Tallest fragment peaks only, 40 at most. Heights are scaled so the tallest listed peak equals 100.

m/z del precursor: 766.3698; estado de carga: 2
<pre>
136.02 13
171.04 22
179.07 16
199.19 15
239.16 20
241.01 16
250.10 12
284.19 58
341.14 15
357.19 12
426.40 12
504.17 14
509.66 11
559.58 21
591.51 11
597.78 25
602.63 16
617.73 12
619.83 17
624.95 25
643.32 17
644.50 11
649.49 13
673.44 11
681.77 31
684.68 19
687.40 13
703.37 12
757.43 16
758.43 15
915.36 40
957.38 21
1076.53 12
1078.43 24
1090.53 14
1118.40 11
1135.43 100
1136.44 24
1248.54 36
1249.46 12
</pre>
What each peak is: Imm-Y = 136.02 | b_2 = 171.04 | y_1 = 179.07 | y_2 = 250.10 | b_3 = 284.19 | y_12++ = 624.95 | y_6 = 643.32 | y_13++ = 681.77 | prec-H2O++ = 757.43 | y_9 = 915.36 | y_10 = 1078.43 | y_11-NH3 = 1118.40 | y_11 = 1135.43 | y_11 iso1 = 1136.44 | y_12 = 1248.54 | y_12 iso1 = 1249.46
Candidate sequences: {"VAIIGYGSQGHAQAC[Carbamidomethyl]": "firm"}
PTMs: carbamidomethylation on C15 | Theoretical neutral mass: 1530.7249 Da | Share of listed intensity explained: 56% | Cleavages seen: 8 of 14 | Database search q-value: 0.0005 | Precursor neutral mass: 1530.725 Da | Termini: one end was not made by the enzyme

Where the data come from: The sample was digested using trypsin. Acquired on Orbitrap Fusion with HCD. The fragment scans are low resolution (about ±0.5 m/z).